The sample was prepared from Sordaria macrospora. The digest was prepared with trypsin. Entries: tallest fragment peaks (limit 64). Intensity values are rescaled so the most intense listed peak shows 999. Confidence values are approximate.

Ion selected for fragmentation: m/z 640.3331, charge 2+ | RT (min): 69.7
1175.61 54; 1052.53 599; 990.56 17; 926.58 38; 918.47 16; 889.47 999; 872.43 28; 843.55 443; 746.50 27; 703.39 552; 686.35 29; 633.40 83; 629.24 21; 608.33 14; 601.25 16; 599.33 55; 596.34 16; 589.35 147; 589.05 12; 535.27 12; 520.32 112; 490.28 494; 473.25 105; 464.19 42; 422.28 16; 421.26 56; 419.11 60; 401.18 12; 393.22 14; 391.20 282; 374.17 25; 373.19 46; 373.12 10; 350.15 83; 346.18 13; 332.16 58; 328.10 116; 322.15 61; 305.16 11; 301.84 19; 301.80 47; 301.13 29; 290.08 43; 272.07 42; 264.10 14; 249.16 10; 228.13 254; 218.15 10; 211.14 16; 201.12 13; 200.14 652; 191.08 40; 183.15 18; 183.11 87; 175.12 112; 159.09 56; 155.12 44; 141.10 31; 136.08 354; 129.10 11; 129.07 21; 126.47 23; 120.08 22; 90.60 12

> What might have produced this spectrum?
NLYWNVPAFR 0.99

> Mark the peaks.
{"120.08": "immonium F", "136.08": "immonium Y", "159.09": "immonium W", "175.12": "y1", "200.14": "a2", "228.13": "b2", "301.13": "int WN", "305.16": "y2-NH3", "322.15": "int YW-CO", "350.15": "int YW", "373.19": "b3-H2O", "374.17": "b3-NH3", "391.20": "b3", "393.22": "y3", "464.19": "int YWN", "473.25": "y4-NH3", "490.28": "y4", "589.35": "y5", "703.39": "y6", "872.43": "y7-NH3", "889.47": "y7", "1052.53": "y8"}